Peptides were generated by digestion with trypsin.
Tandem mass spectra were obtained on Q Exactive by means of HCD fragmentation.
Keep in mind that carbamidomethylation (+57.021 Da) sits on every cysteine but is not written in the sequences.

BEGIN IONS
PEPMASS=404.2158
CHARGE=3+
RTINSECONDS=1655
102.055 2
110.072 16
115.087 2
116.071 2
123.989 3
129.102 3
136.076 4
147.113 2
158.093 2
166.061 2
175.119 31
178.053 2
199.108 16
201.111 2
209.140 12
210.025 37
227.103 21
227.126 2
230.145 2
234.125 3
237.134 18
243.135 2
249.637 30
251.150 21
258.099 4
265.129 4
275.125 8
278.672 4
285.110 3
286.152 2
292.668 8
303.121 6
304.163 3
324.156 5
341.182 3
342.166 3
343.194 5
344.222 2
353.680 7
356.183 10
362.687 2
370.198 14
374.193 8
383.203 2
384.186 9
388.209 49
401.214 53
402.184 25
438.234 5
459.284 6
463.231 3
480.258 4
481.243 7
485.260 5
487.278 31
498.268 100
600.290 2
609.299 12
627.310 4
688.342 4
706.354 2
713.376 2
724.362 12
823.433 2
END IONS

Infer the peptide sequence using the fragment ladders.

Precursor m/z 404.2158 at 3+ works out to 1209.626 Da neutral mass.

Reading from the C-terminal end, the y series starts at water plus a proton (19.018):
y1 175.119: +156.101 = R
y2 304.163: +129.044 = E
y3 401.214: +97.051 = P
y4 498.268: +97.054 = P
y5 627.310: +129.042 = E
y6 724.362: +97.052 = P
y7 823.433: +99.071 = V
What is left from the last y ion to MH+: 387.20 = an unresolved gap

b ladder, read from the N-terminal end, beginning with a proton (1.007):
b2 251.150: +250.143 = a gap (could be H + L/I, in either order)
b3 388.209: +137.059 = H
b4 487.278: +99.069 = V
b6 713.376: +226.098 = a gap (could be E + P, in either order)

Result: <gap 250.143>HVPEPPER, incomplete where a mass is shown.

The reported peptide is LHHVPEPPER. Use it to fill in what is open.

LH weighs 250.143, for the gap of 250.143.
The peptide's calculated mass is 1209.625 Da.

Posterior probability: 99%
Peak identities: 175.119 -> y1, 304.163 -> y2, 401.214 -> y3, 201.111 -> y3^2, 498.268 -> y4, 249.637 -> y4^2, 627.310 -> y5, 724.362 -> y6, 362.687 -> y6^2, 823.433 -> y7, 251.150 -> b2, 388.209 -> b3, 487.278 -> b4, 292.668 -> b5^2, 713.376 -> b6, 158.093 -> y1-17, 286.152 -> y2-18, 383.203 -> y3-18, 384.186 -> y3-17, 480.258 -> y4-18, 481.243 -> y4-17, 609.299 -> y5-18, 706.354 -> y6-18, 353.680 -> y6-18^2, 370.198 -> b3-18, 459.284 -> a4, 199.108 -> int PE-28, 209.140 -> int HV-28, 227.103 -> int PE, 237.134 -> int HV, 275.125 -> int HH, 324.156 -> int PEP, 374.193 -> int HHV, 463.231 -> int HVPE, 102.055 -> imm E, 110.072 -> imm H